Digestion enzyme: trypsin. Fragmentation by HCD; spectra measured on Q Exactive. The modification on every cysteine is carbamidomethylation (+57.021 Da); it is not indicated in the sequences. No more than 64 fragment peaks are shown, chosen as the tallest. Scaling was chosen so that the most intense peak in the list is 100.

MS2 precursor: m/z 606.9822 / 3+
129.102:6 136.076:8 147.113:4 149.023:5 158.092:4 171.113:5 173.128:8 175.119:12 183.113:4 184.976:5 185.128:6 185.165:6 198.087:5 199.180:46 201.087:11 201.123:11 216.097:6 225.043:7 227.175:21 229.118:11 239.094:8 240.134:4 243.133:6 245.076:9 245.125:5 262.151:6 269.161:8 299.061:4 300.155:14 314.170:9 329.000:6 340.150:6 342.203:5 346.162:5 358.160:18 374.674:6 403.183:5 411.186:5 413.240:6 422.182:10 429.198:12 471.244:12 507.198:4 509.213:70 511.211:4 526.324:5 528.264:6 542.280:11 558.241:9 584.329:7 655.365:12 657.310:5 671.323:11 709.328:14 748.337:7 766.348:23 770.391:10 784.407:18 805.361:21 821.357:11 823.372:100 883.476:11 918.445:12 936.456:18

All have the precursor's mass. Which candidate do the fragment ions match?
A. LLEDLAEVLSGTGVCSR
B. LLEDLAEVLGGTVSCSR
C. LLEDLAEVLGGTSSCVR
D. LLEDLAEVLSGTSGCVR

B (LLEDLAEVLGGTVSCSR).

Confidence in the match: 0.99
Peaks accounted for:
ion	m/z
y1-NH3	158.09
int. LG	171.11
int. TV-CO	173.13
y1	175.12
int. TV-H2O	183.11
int. LA	185.13
int. GGT-H2O	198.09
a2	199.18
int. AE	201.09
int. TV	201.12
int. GGT	216.10
b2	227.18
int. DL	229.12
int. LE	243.13
int. ED	245.08
y2-NH3	245.13
y2	262.15
int. DLA	300.16
int. LAE	314.17
int. LED-H2O	340.15
int. EVL	342.20
y6-H2O^2	346.16
int. LED	358.16
y7-H2O^2	374.67
y8-H2O^2	403.18
int. LAEV	413.24
y3	422.18
int. EDLA	429.20
b4	471.24
y4	509.21
b5	584.33
b6	655.37
y6	709.33
y7-H2O	748.34
y7	766.35
b7	784.41
y8-H2O	805.36
y8	823.37
b8	883.48
y9-H2O	918.45
y9	936.46